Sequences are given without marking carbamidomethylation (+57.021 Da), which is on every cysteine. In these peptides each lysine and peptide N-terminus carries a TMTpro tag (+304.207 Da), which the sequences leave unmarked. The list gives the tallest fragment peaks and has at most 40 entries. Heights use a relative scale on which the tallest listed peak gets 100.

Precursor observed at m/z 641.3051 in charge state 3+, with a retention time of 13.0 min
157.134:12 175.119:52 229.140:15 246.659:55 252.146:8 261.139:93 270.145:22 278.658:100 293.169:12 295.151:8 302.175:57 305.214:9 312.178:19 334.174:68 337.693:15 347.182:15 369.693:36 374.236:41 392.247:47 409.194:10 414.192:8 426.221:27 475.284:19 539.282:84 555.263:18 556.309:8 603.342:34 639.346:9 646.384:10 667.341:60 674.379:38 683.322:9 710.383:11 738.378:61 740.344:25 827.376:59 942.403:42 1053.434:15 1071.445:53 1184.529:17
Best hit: SM[+15.9949]QAIEDSGQENHR
Conf.: 0.99
Alternative assignments: n/a
Formula: C70[13C]7H125N23[15N]2O30S
Theoretical neutral mass: 1920.8920 Da
Precursor error: +0.7 ppm
Intensity explained: 56%
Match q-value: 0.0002
Protein match: Long-chain-fatty-acid--CoA ligase 6 (Acsl6, P33124)
Location: 247-260
Organism: Rattus norvegicus
Precursor neutral mass: 1920.893 Da
Interpreted peaks: 175.119 y1, 295.151 y2-NH3, 305.214 cleaved tag, 312.178 y2, 392.247 b1, 409.194 y3-NH3, 414.192 y7^2, 426.221 y3, 475.284 b2-CH4SO, 539.282 b2, 555.263 y4, 603.342 b3-CH4SO, 639.346 a3, 667.341 b3, 674.379 b4-CH4SO, 683.322 y5, 710.383 a4, 738.378 b4, 740.344 y6, 827.376 y7, 942.403 y8, 1053.434 y9-H2O, 1071.445 y9, 1184.529 y10

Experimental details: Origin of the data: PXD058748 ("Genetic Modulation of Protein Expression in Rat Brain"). The sample analysed here came from Rattus norvegicus. Experimental condition: material: whole brain. The proteins were cleaved with trypsin. Mass spectrometer Orbitrap Fusion, fragmentation HCD.